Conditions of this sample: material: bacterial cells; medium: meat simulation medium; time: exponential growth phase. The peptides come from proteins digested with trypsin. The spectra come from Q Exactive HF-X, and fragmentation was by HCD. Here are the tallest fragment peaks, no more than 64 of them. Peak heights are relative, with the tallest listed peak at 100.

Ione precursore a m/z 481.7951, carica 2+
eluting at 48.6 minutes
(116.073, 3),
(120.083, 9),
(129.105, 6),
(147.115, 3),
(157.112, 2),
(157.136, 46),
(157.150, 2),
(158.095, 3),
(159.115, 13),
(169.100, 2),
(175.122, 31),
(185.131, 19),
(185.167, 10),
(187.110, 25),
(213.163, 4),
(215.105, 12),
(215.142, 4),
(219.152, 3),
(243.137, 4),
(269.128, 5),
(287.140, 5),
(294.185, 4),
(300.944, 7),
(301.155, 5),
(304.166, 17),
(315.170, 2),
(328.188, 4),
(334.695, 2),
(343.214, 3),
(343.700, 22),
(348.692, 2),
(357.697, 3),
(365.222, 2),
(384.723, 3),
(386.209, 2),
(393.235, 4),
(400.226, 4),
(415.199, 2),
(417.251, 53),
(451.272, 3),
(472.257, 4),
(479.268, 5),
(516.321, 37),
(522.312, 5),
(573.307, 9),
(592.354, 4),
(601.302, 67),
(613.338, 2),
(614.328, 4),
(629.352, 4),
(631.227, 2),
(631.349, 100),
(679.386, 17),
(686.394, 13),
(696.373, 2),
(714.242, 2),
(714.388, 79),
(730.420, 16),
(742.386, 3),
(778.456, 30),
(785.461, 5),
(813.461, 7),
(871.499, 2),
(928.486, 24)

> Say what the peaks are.
120.08 (F immonium) | 129.11 (y1-H2O) | 147.12 (y1) | 157.14 (a2) | 185.13 (b2) | 294.19 (y2) | 365.22 (y3) | 479.27 (y4) | 592.35 (y5) | 679.39 (y6) | 778.46 (y7)

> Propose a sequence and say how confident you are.
AIVSINAFK
P(correct): 0.99
Other possibilities: nothing close
Looks chimeric with: SVREELVDVIER/3 at m/z 481.94, with 175.12 (y1) | 187.11 (b2) | 304.17 (y2) | 343.21 (b3) | 417.25 (y3) | 472.26 (b4) | 516.32 (y4) | 601.30 (b5) | 631.35 (y5) | 714.39 (b6) | 730.42 (y6) | 813.46 (b7) | 928.49 (b8)